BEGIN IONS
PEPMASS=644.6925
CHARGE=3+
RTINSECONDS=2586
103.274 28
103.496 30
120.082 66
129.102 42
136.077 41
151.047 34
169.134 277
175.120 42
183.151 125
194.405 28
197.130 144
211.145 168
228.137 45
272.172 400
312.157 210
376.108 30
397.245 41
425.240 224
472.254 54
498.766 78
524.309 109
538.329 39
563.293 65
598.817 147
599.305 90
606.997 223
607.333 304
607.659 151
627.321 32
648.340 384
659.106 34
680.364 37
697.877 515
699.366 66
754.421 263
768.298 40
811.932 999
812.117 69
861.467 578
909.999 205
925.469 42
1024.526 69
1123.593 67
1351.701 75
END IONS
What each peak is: 169.13 is internal-PV-CO | 175.12 is y(1) | 183.15 is a(2) | 197.13 is internal-PV | 211.15 is b(2) | 272.17 is y(2) | 312.16 is internal-PVD | 397.25 is a(4) | 425.24 is b(4) | 472.25 is y(4) | 498.77 is y(9)²⁺ | 524.31 is internal-PVDLV | 538.33 is b(5) | 563.29 is y(10)²⁺ | 598.82 is y(11)²⁺ | 607.00 is y(17)³⁺ | 607.33 is y(17)³⁺ M+1 | 648.34 is y(12)²⁺ | 697.88 is y(13)²⁺ | 754.42 is y(14)²⁺ | 811.93 is y(15)²⁺ | 861.47 is y(16)²⁺ | 910.00 is y(17)²⁺
Best hit: LPVDLVVAEAARPEAEPR
Confidence: 99%
Modified residues: none | Calculated mass: 1931.0476 Da | Intensity explained: 83% | Neutral mass: 1931.056 Da | Peptide ends: one end was not made by the enzyme | Order not fixed by the main ion series: A10-E14, A15-E16

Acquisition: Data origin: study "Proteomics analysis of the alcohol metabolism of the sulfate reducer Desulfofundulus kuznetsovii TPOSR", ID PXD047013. Sample species: Desulfofundulus sp. TPOSR. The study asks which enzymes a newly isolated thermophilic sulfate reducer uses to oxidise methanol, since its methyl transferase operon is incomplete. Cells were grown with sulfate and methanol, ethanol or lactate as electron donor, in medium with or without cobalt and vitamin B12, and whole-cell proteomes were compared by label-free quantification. Recorded for this sample: strain: TPOSR (DSM 110707); genome: GCF_011393055.1; material: cells; treatment: lactate (20 mM) as electron donor; time: mid-exponential phase. Protease for the digest: trypsin. Instrument used: Orbitrap Exploris 480. Fragmentation used: HCD.